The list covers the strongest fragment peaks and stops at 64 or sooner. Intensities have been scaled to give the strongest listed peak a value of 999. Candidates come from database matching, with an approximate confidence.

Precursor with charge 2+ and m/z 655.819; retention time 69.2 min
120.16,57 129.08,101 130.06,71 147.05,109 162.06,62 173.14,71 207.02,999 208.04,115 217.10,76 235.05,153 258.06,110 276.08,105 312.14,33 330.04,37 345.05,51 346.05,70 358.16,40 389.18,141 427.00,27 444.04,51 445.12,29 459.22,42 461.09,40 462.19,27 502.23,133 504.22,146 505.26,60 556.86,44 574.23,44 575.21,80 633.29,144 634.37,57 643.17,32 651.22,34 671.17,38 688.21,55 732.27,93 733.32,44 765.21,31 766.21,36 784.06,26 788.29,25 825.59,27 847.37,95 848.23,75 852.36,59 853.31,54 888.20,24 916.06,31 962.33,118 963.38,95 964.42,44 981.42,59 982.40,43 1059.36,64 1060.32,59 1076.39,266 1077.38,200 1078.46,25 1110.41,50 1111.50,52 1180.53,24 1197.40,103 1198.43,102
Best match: SFNDDVMLIEK
Confidence in the match: 0.99
Other possibilities: none
Modified residues: none | Calculated mass: 1309.6224 Da | Bond coverage: 9 of 10 | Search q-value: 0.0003 | Precursor neutral mass: 1309.623 Da
Assigned peaks: y(1) = 147.05, y(2) = 276.08, y(3) = 389.18, y(4) = 502.23, y(5) = 633.29, y(6) = 732.27, y(7) = 847.37, y(8) = 962.33, y(9) = 1076.39, b(2) = 235.05, y(1)-H2O = 129.08, y(2)-H2O = 258.06, y(9)-NH3 = 1059.36, b(2)-H2O = 217.10, a(2) = 207.02, y(5) isotope = 634.37, y(6) isotope = 733.32, y(9) isotope = 1077.38

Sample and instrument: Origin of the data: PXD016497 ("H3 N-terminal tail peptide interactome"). Sample origin: Xenopus laevis. Sample details: material: egg extract; extract: biotinylated H3.3 N-terminal tail peptide pull-down, streptavidin beads. Cleavage enzyme: trypsin. Fragment spectra were generated by HCD and measured on Orbitrap Fusion. Fragment m/z values are accurate only to about 0.5.